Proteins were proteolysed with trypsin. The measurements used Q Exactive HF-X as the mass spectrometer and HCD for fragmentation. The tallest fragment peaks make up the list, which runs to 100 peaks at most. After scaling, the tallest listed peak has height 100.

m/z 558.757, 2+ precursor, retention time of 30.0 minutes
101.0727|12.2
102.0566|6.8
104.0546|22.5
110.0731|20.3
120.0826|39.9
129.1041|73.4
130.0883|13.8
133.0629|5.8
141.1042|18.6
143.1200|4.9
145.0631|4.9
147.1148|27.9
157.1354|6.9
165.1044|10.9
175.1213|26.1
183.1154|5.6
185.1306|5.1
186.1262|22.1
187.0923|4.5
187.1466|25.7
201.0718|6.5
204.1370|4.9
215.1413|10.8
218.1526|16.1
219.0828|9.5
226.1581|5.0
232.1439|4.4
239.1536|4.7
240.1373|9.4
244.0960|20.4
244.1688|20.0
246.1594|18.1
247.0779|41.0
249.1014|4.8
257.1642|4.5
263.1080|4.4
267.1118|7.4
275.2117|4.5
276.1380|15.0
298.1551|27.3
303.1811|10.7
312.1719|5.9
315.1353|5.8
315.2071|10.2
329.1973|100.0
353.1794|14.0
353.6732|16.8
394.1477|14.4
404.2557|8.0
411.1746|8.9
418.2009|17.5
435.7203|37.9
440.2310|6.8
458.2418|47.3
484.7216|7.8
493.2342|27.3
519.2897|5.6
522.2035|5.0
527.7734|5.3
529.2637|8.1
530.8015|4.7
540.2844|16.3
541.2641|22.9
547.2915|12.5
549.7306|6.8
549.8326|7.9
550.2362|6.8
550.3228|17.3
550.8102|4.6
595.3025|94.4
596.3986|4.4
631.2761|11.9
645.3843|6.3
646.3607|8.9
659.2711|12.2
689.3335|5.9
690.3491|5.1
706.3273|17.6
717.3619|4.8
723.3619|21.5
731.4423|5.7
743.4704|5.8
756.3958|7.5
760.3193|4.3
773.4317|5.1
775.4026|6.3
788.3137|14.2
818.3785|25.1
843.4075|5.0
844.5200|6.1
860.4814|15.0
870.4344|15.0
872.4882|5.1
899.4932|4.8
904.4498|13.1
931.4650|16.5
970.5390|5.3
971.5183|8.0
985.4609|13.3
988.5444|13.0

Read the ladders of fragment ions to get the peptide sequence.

The 2+ precursor ion, m/z 558.757, has neutral mass 1115.499 Da.

y series, C-terminal residue first, counted from water plus a proton (19.018):
y1 175.1213: +156.1035 = R
y2 232.1439: +57.0226 = G
y3 329.1973: +97.0534 = P
y4 458.2418: +129.0445 = E
y5 595.3025: +137.0607 = H
y6 723.3619: +128.0594 = Q
y7 870.4344: +147.0725 = F
y8 985.4609: +115.0265 = D
From: last y ion; to: whole peptide (MH+); difference: 131.05 = M

Take a proton (1.007) as the start and read the b series from the N-terminus:
b2 247.0779: +246.0706 = perhaps D + M (order unknown)
b3 394.1477: +147.0698 = F
b4 522.2035: +128.0558 = Q
b5 659.2711: +137.0676 = H
b6 788.3137: +129.0426 = E
Subtracting water and the last b ion from MH+: 310.18 = a gap that this step does not resolve

MDFQHEPGR, calculated mass 1115.482 Da, is the peptide that was matched.

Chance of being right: 99%
Explained peaks: 175.1213 (y1) | 232.1439 (y2) | 329.1973 (y3) | 458.2418 (y4) | 595.3025 (y5) | 298.1551 (y5 2+) | 723.3619 (y6) | 870.4344 (y7) | 435.7203 (y7 2+) | 985.4609 (y8) | 493.2342 (y8 2+) | 247.0779 (b2) | 394.1477 (b3) | 522.2035 (b4) | 659.2711 (b5) | 788.3137 (b6) | 312.1719 (y3-NH3) | 440.2310 (y4-H2O) | 353.1794 (y6-H2O 2+) | 353.6732 (y6-NH3 2+) | 484.7216 (y8-NH3 2+) | 219.0828 (a2) | 631.2761 (a5) | 760.3193 (a6) | 249.1014 (internal-HE-H2O) | 263.1080 (internal-DF) | 267.1118 (internal-HE) | 276.1380 (internal-FQ) | 101.0727 (imm. Q) | 102.0566 (imm. E) | 104.0546 (imm. M) | 110.0731 (imm. H) | 120.0826 (imm. F)